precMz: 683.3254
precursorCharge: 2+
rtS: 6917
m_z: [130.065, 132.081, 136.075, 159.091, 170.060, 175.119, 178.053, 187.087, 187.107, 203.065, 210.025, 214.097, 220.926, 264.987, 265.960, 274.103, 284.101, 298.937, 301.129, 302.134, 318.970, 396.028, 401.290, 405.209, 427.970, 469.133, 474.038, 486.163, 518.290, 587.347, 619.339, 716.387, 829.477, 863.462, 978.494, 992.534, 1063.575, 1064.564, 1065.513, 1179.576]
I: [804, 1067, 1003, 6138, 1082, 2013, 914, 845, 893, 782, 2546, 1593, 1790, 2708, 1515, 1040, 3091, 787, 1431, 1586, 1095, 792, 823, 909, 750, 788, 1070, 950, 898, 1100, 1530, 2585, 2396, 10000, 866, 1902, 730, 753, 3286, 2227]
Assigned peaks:
  175.12 y1
  405.21 y3
  518.29 y4
  619.34 y5
  863.46 y7
  978.49 y8
  1065.51 y9
  1179.58 y10
  301.13 b2
  284.10 b2-NH3
  486.16 b4-NH3
  203.07 int. SD
  159.09 imm W
Best candidate: WNSDPFTLTER
How sure: 0.99
Molecular formula: C61H88N16O20 | Mass error: +0.1 ppm | Intensity explained: 49% | Precursor neutral mass: 1364.636 Da
Probable second peptide in the scan: VSDAYLEADILR, charge 2, m/z 682.86; its peaks: b2 187.11, b3 302.13, y3 401.29, y5 587.35, y7 829.48, y8 992.53, y9 1063.58

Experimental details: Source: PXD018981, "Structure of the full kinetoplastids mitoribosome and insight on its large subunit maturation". The study's record names Leishmania tarentolae and Trypanosoma cruzi cruzi. The digesting enzyme was trypsin. Analysis was carried out on Q Exactive.